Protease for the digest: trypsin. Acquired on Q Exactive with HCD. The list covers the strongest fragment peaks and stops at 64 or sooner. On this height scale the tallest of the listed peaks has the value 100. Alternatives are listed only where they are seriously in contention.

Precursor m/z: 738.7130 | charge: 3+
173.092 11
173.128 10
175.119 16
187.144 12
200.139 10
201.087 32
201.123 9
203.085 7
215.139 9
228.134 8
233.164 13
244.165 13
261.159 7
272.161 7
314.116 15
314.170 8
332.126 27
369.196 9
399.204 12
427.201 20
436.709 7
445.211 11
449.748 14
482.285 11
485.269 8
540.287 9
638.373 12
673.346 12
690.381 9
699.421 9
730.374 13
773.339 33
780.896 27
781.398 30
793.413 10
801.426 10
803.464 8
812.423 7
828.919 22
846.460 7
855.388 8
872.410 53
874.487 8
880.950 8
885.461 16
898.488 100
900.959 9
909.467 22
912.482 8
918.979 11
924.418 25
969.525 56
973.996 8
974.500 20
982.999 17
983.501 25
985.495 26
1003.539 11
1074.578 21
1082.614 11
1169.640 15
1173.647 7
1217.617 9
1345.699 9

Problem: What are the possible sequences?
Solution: EAMLLAEASESIAPYGVIGHR
Probability: 0.99
Next best: none

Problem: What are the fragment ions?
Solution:
- 173.092: a2
- 173.128: int SI-CO
- 175.119: y1
- 201.087: b2
- 201.123: int SI
- 203.085: int AM
- 272.161: int SIA
- 314.116: b3-H2O
- 314.170: int LAE
- 332.126: b3
- 369.196: y3
- 427.201: b4-H2O
- 445.211: b4
- 449.748: y8++
- 482.285: y4
- 485.269: y9++
- 540.287: b5-H2O
- 638.373: y6
- 828.919: y16++
- 885.461: y17++
- 898.488: y8
- 969.525: y9
- 1082.614: y10
- 1169.640: y11